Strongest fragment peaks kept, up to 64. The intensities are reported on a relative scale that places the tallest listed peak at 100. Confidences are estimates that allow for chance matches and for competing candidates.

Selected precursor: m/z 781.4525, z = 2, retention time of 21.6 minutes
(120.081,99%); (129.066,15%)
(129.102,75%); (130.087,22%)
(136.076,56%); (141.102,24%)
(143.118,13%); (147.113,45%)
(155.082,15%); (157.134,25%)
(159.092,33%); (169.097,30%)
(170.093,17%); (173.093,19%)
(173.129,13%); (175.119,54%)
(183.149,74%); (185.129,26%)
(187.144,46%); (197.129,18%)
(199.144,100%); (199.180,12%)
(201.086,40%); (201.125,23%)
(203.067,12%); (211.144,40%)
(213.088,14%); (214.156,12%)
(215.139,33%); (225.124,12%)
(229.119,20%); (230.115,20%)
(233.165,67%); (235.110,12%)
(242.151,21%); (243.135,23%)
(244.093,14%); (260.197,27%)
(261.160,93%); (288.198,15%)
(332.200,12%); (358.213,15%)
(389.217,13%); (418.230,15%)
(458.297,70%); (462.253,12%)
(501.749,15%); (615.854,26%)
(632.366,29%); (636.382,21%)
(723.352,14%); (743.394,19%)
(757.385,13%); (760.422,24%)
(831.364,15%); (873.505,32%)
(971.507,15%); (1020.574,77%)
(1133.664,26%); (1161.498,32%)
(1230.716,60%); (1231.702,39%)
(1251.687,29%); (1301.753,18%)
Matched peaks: immonium F (120.08) | y1-H2O (129.10) | y1-NH3 (130.09) | y1 (147.11) | a2 (233.17) | y2 (260.20) | b2 (261.16) | b3 (332.20) | internal PIF (358.21) | internal FLQ (389.22) | y4 (462.25) | y11^2 (615.85) | y6 (632.37) | y7-NH3 (743.39) | y7 (760.42) | y8 (873.51) | y9 (1020.57) | y10 (1133.66) | y11 (1230.72) | y12 (1301.75)
First choice: LFAPIFLQGLSDLK (confidence 0.99)
Molecular formula: C76H120N16O19; Error: -0.7 ppm; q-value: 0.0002

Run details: The protein sample was treated with trypsin for digestion. Fragmentation used: HCD.